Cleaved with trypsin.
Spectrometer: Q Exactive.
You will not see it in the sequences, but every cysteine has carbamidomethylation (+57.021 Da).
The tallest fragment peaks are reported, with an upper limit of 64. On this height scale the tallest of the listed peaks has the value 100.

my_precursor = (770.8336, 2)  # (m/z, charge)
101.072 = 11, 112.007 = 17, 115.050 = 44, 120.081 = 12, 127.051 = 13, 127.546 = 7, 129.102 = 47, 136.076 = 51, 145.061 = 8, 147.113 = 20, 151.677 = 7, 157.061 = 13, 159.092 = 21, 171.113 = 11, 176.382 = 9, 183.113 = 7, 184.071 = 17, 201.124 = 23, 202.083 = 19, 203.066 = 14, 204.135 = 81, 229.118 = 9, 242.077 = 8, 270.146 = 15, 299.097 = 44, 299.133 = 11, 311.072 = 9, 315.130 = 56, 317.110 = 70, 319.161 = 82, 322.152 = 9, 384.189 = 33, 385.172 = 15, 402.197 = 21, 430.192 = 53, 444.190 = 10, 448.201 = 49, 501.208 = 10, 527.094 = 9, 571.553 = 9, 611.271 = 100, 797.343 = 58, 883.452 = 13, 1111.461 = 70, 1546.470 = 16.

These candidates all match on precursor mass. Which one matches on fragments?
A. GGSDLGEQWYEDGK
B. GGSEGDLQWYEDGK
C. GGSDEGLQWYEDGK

A = GGSDLGEQWYEDGK. A count of matched b and y ions gives 11 for A, 8 for B and 9 for C.

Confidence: secure, 99%
Assignments:
101.072 → imm. Q
115.050 → b2
127.051 → GS-H2O internal
129.102 → y1-H2O
136.076 → imm. Y
145.061 → GS internal
147.113 → y1
159.092 → imm. W
171.113 → LG internal
184.071 → b3-H2O
201.124 → DL-CO internal
202.083 → b3
203.066 → SD internal
204.135 → y2
229.118 → DL internal
299.097 → b4-H2O
315.130 → GEQ internal
317.110 → b4
319.161 → y3
402.197 → a5
430.192 → b5
444.190 → EQW internal
448.201 → y4
501.208 → GEQW internal
611.271 → y5
797.343 → y6
1111.461 → y9